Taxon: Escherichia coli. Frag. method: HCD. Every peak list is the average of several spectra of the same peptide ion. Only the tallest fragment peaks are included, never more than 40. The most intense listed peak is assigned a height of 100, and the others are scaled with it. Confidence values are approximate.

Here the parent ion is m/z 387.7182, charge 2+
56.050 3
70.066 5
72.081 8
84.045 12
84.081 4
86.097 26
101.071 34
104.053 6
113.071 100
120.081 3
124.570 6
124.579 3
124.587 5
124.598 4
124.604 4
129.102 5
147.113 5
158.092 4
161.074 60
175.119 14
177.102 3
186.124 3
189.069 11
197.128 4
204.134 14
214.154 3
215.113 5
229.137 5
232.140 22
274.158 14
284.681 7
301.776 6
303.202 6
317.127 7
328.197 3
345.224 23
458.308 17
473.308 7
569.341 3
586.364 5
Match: GMQLLGR
Estimated confidence: 0.99
Calculated monoisotopic mass: 773.4218 Da
Backbone bonds with an ion: 5 of 6
Protein match: Imidazole glycerol phosphate synthase subunit HisH (hisH, P60595)
Residues whose order the peaks leave open: G1-M2
Fragment matches:
y1	175.119
y2	232.140
y3	345.224
y4	458.308
y5	586.364
b2	189.069
b3	317.127
y1-NH3	158.092
y2-NH3	215.113
y3-NH3	328.197
y5-NH3	569.341
a2	161.074
Imm-Q-NH3	84.045
Imm-L/I	86.097
Imm-Q	101.071
Imm-M	104.053